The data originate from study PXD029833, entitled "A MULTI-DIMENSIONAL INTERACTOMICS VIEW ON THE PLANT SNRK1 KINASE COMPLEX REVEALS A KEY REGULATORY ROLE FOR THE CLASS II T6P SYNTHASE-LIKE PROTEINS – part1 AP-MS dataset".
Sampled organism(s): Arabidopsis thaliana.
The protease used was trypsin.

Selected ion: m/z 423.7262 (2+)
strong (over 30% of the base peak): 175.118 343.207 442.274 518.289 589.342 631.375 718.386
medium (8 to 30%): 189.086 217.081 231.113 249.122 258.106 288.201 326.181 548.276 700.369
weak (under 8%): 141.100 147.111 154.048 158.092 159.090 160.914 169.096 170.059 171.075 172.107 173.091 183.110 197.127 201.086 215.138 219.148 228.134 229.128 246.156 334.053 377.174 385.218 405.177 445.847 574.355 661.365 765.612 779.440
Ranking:
  GAEFVPAR - very strong
Mods: none
Theoretical neutral mass: 845.4396 Da
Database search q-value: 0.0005
Order not shown by the fragments: G1-A2
Fragment matches: y1 = 175.118; y2 = 246.156; y3 = 343.207; y4 = 442.274; y5 = 589.342; y6 = 718.386; b3 = 258.106; b4 = 405.177; y1-NH3 = 158.092; y2-NH3 = 229.128; y3-NH3 = 326.181; y6-H2O = 700.369; PA-CO internal = 141.100; PA internal = 169.096; AE-CO internal = 173.091; VP internal = 197.127; AE internal = 201.086